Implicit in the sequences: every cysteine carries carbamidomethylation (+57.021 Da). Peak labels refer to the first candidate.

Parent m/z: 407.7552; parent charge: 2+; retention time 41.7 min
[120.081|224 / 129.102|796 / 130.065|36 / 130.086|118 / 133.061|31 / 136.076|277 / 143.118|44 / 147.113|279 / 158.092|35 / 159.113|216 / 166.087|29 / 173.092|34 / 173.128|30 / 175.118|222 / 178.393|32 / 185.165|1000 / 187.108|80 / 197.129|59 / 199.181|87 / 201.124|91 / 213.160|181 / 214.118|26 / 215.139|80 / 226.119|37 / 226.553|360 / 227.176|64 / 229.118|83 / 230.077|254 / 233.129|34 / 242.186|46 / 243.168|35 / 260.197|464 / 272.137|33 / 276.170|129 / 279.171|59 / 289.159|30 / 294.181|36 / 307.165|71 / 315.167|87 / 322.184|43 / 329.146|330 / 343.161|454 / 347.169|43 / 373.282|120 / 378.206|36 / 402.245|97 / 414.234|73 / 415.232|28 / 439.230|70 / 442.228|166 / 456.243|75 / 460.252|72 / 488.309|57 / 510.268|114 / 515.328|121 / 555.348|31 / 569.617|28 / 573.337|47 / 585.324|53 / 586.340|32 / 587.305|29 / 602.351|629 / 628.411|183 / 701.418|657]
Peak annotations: y1-H2O (129.102); y1-NH3 (130.086); y1 (147.113); a2 (185.165); b2 (213.160); y2-H2O (242.186); y2-NH3 (243.168); y2 (260.197); int VND (329.146); int NDI (343.161); y3 (373.282); a4 (414.234); b4 (442.228); int NDIL (456.243); y4 (488.309); y5-NH3 (585.324); y5 (602.351); y6 (701.418)
Best hit: IVNDILK, secure, 99%
PTMs: none
Theoretical neutral mass: 813.4960 Da
Bond coverage: 6 of 6
Protein: Pantothenate synthetase (panC, H9UED8)
Position in protein: 13-19
Precursor neutral mass: 813.496 Da
Stretches of unproven order: none

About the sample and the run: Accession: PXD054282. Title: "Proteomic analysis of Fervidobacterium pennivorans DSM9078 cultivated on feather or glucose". Species sampled: Fervidobacterium pennivorans DSM 9078. Recorded for this sample: strain: DSM 9078; genome: CP003260. Peptides were generated by digestion with trypsin. The mass spectrometer was Orbitrap Exploris 480.